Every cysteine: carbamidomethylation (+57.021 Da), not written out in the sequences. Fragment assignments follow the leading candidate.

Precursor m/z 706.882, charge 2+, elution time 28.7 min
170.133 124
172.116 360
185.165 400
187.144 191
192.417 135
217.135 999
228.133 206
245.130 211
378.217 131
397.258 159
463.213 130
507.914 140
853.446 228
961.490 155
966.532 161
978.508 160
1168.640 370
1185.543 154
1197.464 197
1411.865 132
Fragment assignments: 397.258 y3, 853.446 y7, 966.532 y8, 1168.640 y10, 245.130 b2, 217.135 a2, 228.133 internal NI
Candidates, best first: {"MITTLDNNIIHK": "90%"}
Molecular formula: C61H105N17O19S
Theoretical neutral mass: 1411.7493 Da
Cleavages seen: 4 of 11
Precursor neutral mass: 1411.749 Da

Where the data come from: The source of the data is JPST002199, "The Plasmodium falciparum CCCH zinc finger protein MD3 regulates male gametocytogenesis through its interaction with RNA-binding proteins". Conditions of this sample: organism: Plasmodium falciparum. Enzymatic digestion was performed using trypsin. Fragmented using HCD.